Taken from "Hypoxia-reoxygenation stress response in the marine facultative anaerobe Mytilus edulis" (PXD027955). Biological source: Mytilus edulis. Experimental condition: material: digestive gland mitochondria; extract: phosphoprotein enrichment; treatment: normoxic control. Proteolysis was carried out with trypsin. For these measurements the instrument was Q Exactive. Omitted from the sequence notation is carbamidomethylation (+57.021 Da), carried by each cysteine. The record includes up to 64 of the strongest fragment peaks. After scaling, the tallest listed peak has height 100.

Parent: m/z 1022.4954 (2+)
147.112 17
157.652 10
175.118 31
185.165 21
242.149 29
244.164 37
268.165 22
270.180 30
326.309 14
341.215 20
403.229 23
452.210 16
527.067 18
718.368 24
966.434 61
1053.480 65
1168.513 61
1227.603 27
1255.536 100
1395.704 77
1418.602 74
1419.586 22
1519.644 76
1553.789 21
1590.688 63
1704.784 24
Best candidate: LVGALATYSDSPTYSDLDR [0.99]
Mods: none | Cleavages seen: 10 of 18 | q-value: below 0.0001 | Observed mass: 2042.976 Da | Residues the ladder does not order: L1-G3, S11-D16, L17-D18
Labelled peaks: y11 = 1255.54, y13 = 1519.64, y12 = 1418.60, y9 = 1053.48, y14 = 1590.69, y10 = 1168.51, y1 = 175.12, b3 = 270.18, GAL internal = 242.15, y3 = 403.23, a2 = 185.17, b4 = 341.22